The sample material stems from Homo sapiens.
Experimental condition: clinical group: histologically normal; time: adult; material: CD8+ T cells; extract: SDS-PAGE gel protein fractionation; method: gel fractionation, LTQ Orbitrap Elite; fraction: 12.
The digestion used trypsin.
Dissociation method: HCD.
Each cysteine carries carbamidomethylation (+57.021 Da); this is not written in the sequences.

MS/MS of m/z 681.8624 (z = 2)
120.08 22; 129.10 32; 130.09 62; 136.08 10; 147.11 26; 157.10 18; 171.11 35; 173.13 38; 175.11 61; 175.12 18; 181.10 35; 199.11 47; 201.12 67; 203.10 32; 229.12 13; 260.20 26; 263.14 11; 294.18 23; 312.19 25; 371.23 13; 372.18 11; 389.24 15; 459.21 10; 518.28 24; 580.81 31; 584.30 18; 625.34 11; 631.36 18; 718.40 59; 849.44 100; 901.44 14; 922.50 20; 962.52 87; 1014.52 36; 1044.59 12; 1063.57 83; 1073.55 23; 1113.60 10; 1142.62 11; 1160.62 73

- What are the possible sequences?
  TTPTLMSLEELK
ID confidence: confident
Also possible: none close

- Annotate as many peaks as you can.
  147.11 y1+, 260.20 y2+, 389.24 y3+, 518.28 y4+, 631.36 y5+, 718.40 y6+, 849.44 y7+, 962.52 y8+, 1063.57 y9+, 1160.62 y10+, 580.81 y10++, 203.10 b2+, 129.10 y1-H2O+, 130.09 y1-NH3+, 371.23 y3-H2O+, 175.11 a2+, 171.11 int TP-CO, 173.13 int SL-CO, 181.10 int TP-H2O, 199.11 int TP, 201.12 int SL, 294.18 int PTL-H2O, 312.19 int PTL, 372.18 int LEE, 459.21 int SLEE

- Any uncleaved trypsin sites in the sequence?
  None present.

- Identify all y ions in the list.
  y1, y2, y3, y4, y5, y6, y7, y8, y9 and y10.

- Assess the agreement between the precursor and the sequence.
  m/z (calc) = 681.8629; error = -0.7 ppm.